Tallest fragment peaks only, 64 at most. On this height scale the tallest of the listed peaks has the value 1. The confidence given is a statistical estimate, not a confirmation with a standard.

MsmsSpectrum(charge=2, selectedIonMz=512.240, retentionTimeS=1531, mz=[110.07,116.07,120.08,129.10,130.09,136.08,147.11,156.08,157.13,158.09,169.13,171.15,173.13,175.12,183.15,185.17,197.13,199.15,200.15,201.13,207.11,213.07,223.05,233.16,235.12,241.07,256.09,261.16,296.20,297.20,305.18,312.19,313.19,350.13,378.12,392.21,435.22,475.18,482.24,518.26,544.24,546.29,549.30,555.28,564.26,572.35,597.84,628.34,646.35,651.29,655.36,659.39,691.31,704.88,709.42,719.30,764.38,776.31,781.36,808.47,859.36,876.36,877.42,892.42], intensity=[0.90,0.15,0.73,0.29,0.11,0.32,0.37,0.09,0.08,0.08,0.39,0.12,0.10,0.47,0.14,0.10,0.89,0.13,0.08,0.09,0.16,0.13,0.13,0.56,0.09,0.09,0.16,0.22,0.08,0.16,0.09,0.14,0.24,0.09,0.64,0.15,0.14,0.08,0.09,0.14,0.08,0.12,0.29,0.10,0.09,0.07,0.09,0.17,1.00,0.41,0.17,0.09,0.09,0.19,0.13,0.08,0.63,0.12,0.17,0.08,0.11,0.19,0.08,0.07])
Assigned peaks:
| m/z | ion |
|---|---|
| 147.11 | y1 +K |
| 305.18 | y3 +GT |
| 549.30 | y5 +PF |
| 646.35 | y6 +P |
| 392.21 | y7++ +H |
| 241.07 | b2 +C[Pyro-carbamidomethyl]P |
| 378.12 | b3 +H |
| 475.18 | b4 +P |
| 719.30 | b6 +PF |
| 776.31 | b7 +G |
| 129.10 | y1-H2O |
| 130.09 | y1-NH3 |
| 435.22 | y4-NH3 |
| 628.34 | y6-H2O |
| 223.05 | b2-H2O |
| 859.36 | b8-H2O |
| 213.07 | a2 |
| 350.13 | a3 |
| 110.07 | immonium H |
| 120.08 | immonium F |
Sequence: C[Pyro-carbamidomethyl]PHPPFGTK (more likely than not, 75%)
Observed mass: 1022.465 Da

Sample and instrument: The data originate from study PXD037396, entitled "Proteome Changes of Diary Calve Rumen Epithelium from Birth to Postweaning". The sample was taken from Bos taurus. The sample: strain: Holstein; material: rumen epithelium. Peptides were generated by digestion with trypsin. Note that the data were acquired on Q Exactive HF with HCD fragmentation.